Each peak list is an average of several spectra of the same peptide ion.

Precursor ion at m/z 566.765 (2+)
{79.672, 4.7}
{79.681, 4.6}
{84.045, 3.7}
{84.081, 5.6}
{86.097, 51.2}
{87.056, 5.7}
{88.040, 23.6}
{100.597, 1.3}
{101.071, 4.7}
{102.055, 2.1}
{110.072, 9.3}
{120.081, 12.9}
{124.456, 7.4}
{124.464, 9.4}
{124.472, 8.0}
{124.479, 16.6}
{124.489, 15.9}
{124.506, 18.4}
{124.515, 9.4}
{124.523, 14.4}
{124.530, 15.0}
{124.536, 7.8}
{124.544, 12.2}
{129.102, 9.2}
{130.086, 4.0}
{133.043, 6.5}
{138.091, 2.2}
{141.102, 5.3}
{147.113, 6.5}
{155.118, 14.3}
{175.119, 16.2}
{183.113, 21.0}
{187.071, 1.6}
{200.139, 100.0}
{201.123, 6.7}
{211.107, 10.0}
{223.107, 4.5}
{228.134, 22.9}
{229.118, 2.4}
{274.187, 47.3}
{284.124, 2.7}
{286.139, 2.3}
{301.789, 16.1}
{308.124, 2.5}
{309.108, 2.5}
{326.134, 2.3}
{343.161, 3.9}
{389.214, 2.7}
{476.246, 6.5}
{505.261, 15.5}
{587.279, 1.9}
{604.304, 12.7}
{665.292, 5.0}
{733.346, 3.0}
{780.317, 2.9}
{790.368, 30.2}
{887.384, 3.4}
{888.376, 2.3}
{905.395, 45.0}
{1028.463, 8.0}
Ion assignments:
175.119  y1
274.187  y2
389.214  y3
476.246  y4
604.304  y5
733.346  y6
790.368  y7
905.395  y8
228.134  b2
343.161  b3
587.279  y5-NH3
887.384  y8-H2O
888.376  y8-NH3
211.107  b2-NH3
326.134  b3-NH3
87.056  a1
200.139  a2
187.071  GE internal
201.123  LD-CO internal
229.118  LD internal
286.139  LDG internal
84.045  immonium E-H2O
86.097  immonium L/I
88.040  immonium D
101.071  immonium Q
102.055  immonium E
Putative IDs:
* NLDGEQSDVR, probability 0.99
Calculated mass: 1131.5156 Da | Bond coverage: 8 of 9 | From protein: Aldose 1-epimerase (galM, P0A9C3) | Residues: 179-188 | Protein's organism: Escherichia coli | Stretches of unproven order: N1-L2

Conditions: This one is from Escherichia coli. The peptide ions were fragmented by HCD.